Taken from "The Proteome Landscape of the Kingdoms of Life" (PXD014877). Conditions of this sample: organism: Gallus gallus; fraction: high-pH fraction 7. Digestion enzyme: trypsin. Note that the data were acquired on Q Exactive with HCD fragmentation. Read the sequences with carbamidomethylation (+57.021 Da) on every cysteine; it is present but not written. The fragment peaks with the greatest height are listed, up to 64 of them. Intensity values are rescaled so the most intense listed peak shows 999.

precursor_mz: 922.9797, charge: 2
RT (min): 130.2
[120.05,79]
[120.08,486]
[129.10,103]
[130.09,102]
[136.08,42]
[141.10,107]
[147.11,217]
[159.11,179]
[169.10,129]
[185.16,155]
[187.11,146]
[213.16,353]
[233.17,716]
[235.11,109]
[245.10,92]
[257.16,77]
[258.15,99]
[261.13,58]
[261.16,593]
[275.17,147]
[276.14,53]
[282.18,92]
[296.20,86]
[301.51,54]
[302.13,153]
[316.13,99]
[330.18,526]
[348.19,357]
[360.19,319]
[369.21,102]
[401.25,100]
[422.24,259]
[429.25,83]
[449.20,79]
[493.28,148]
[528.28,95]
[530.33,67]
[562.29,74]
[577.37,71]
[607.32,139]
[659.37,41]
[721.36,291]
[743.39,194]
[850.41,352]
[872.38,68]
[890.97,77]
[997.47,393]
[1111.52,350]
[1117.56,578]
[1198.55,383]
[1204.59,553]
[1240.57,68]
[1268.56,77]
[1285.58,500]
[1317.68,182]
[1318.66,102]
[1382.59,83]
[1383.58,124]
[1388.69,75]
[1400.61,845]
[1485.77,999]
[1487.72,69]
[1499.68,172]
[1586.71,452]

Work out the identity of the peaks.
y14 1485.77; y10 1117.56; y11 1204.59; b2 213.16; b3 360.19; y1 147.11; y14^2 743.39; y12 1317.68; a2 185.16; y1-18 129.10; PALS internal 369.21; y1-17 130.09; M[+15.9949]PA internal 316.13; b5 528.28; PAL internal 282.18; b3-64 296.20; b6-64 577.37; y5 530.33; y6 659.37

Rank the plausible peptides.
VLM[+15.9949]PALSPTMEEGNIVK
Confidence: very strong, 99%
Apparently also in the isolation window: LFSVDSSNFENNAFQK/2 at m/z 923.93, with b2 261.16; y2 275.17; b3 348.19; y3 422.24; y4 493.28; b5 562.29; y5 607.32; y6 721.36; y7 850.41; y8 997.47; y9 1111.52; y10 1198.55; y11 1285.58; y12 1400.61; y13 1499.68; y14 1586.71